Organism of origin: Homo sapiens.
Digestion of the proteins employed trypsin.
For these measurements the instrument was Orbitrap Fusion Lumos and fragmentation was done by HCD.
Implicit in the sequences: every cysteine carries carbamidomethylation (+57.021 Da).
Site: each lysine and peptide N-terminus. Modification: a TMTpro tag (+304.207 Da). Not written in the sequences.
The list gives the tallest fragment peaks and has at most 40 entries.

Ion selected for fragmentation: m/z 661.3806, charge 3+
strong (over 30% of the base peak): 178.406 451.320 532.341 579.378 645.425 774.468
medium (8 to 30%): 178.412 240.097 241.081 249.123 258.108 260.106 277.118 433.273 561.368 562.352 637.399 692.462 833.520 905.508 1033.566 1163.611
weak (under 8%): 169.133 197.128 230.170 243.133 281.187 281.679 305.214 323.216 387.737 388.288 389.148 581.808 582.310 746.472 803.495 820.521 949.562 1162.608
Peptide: QVLEMQEQLQK (almost certain)
PTMs: only the fixed ones | Monoisotopic mass: 1981.1163 Da | Explained intensity: 76% | Bond coverage: 10 of 10 | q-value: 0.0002 | From protein: V-type proton ATPase 116 kDa subunit a 2 (ATP6V0A2, Q9Y487)
Peak labels: 451.320 -> y1 +K; 579.378 -> y2 +Q; 692.462 -> y3 +L; 820.521 -> y4 +Q; 949.562 -> y5 +E; 433.273 -> b1 +Q; 532.341 -> b2 +V; 645.425 -> b3 +L; 774.468 -> b4 +E; 905.508 -> b5 +M; 1033.566 -> b6 +Q; 1162.608 -> b7 +E; 561.368 -> y2-H2O; 562.352 -> y2-NH3; 281.679 -> y2-NH3++; 803.495 -> y4-NH3; 746.472 -> a4; 240.097 -> int. QE-H2O; 243.133 -> int. LE; 258.108 -> int. QE; 260.106 -> int. MQ; 389.148 -> int. EMQ; 305.214 -> cleaved tag; 1163.611 -> b7 M+1